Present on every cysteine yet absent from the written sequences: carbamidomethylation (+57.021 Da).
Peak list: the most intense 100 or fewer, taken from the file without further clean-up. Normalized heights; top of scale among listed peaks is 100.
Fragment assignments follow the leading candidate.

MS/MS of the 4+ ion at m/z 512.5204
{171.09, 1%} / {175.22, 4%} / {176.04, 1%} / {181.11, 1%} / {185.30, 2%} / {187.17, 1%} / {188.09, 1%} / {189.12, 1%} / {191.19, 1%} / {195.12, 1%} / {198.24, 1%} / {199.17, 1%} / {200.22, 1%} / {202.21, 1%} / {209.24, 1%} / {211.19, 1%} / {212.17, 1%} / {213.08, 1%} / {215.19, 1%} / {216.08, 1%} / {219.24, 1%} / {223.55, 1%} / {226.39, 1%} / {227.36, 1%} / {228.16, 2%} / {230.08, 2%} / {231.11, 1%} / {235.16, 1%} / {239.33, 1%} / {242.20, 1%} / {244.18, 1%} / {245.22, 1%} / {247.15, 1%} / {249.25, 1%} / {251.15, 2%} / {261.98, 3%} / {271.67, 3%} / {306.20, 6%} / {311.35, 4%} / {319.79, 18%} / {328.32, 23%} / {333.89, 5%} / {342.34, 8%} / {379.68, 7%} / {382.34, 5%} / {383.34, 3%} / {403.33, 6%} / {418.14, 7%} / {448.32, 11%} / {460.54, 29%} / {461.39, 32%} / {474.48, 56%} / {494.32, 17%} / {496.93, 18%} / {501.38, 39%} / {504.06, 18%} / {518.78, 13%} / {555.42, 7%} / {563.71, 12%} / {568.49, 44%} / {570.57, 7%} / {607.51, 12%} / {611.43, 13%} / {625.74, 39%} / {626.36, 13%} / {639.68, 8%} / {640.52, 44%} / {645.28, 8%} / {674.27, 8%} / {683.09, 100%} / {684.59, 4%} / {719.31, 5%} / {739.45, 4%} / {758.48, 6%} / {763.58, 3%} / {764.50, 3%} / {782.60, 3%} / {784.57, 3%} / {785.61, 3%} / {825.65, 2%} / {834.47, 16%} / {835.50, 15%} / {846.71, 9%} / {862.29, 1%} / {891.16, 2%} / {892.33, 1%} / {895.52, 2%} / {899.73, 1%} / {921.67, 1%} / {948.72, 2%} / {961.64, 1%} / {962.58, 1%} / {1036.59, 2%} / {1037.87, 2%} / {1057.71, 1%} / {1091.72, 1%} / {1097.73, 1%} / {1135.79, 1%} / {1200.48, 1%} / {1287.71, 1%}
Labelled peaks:
175.22 → y1 +R
403.33 → y3 +LD
474.48 → y4 +A
611.43 → y5 +H
306.20 → y5 2+
758.48 → y6 +F
461.39 → y7 2+ +Y
1036.59 → y8 +D
518.78 → y8 2+
568.49 → y9 2+ +V
625.74 → y10 2+ +D
683.09 → y11 2+ +N
739.45 → y12 2+ +I
846.71 → y14 2+ +DV
607.51 → y15 3+ +K
640.52 → y16 3+ +V
570.57 → b5
342.34 → b6 2+ +I
563.71 → b10 2+
645.28 → b11 2+ +Y
328.32 → a3
Best candidate: KVKDVINDVDYFHALDR
Est. probability: 0.99
Other contenders: -
Mods: none
Elemental formula: C92H143N25O28
Monoisotopic mass: 2046.0534 Da
Precursor mass error: -0.5 ppm
Explained intensity: 58%
Bond coverage: 14 of 16

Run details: Sample origin: Staphylococcus aureus subsp. aureus str. Newman. Experimental condition: strain: Newman; material: cells; medium: chemically defined medium without methionine; treatment: methionine addition after methionine deprivation; dose: 10 mM methionine. Protein digestion was performed with trypsin. MS2 resolution: low (0.5 m/z tolerance).